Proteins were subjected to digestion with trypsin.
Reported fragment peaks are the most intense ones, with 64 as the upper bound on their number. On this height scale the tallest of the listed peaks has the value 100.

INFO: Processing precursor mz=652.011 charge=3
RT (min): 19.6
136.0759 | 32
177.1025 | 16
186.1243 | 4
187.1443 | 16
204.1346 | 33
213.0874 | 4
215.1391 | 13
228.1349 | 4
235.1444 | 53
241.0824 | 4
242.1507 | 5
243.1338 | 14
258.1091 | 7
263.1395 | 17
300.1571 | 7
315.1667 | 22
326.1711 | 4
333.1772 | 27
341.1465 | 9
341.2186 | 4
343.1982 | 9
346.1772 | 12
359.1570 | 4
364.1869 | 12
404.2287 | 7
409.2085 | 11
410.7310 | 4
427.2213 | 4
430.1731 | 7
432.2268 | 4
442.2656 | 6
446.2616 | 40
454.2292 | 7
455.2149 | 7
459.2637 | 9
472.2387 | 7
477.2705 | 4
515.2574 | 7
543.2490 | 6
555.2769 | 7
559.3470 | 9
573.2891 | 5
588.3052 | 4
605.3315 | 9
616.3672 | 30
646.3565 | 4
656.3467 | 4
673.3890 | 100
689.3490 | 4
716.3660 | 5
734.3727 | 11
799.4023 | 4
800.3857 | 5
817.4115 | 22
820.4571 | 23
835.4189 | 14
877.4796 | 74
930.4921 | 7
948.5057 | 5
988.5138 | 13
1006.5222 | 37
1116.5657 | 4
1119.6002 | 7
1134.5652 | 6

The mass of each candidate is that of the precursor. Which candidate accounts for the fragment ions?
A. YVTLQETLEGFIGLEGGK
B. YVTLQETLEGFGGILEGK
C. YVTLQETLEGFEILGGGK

Choice B (YVTLQETLEGFGGILEGK).

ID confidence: very strong
Assignments: 204.1346 is y2; 333.1772 is y3; 446.2616 is y4; 559.3470 is y5; 616.3672 is y6; 673.3890 is y7; 820.4571 is y8; 410.7310 is y8^2; 877.4796 is y9; 1006.5222 is y10; 1119.6002 is y11; 263.1395 is b2; 364.1869 is b3; 477.2705 is b4; 605.3315 is b5; 734.3727 is b6; 835.4189 is b7; 948.5057 is b8; 1134.5652 is b10; 186.1243 is y2-H2O; 315.1667 is y3-H2O; 988.5138 is y10-H2O; 346.1772 is b3-H2O; 459.2637 is b4-H2O; 588.3052 is b5-NH3; 716.3660 is b6-H2O; 817.4115 is b7-H2O; 930.4921 is b8-H2O; 1116.5657 is b10-H2O; 235.1444 is a2; 187.1443 is TL-CO internal; 215.1391 is TL internal; 228.1349 is GGI internal; 242.1507 is LQ internal; 243.1338 is LE internal; 258.1091 is QE internal; 300.1571 is LEG internal; 341.1465 is QET-H2O internal; 341.2186 is GGIL internal; 343.1982 is TLQ internal; 359.1570 is QET internal; 442.2656 is VTLQ internal; 472.2387 is TLQE internal; 136.0759 is imm. Y